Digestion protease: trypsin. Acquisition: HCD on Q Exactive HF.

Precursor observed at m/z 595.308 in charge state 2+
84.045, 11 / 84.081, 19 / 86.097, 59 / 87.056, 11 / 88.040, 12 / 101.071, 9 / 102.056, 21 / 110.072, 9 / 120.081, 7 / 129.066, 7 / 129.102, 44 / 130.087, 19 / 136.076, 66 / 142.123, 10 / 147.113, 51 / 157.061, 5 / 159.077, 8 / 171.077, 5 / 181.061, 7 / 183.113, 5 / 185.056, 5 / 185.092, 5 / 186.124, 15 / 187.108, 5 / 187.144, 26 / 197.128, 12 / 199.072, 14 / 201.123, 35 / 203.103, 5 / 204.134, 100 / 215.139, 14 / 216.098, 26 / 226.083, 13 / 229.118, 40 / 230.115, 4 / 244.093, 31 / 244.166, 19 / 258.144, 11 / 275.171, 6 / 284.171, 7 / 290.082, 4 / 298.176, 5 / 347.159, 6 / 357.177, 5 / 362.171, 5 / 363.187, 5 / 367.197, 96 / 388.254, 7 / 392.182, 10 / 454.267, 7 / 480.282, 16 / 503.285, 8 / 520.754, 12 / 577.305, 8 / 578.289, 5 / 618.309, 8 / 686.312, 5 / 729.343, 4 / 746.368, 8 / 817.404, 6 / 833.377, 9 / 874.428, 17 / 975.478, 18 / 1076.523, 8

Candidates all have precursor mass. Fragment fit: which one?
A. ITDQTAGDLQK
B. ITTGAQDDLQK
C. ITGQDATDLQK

Option B, ITTGAQDDLQK.

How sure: 0.99
Peak labels:
Q-NH3 immonium 84.045
K-NH3 immonium 84.081
L/I immonium 86.097
D immonium 88.040
Q immonium 101.071
y1-H2O 129.102
y1-NH3 130.087
y1 147.113
a2 187.144
b2-H2O 197.128
b2 215.139
int TGA 230.115
y2-NH3 258.144
y2 275.171
b3-H2O 298.176
int DLQ 357.177
y3 388.254
y4 503.285
y5 618.309
y6-NH3 729.343
y6 746.368
y7 817.404
y8 874.428
y9 975.478
y10 1076.523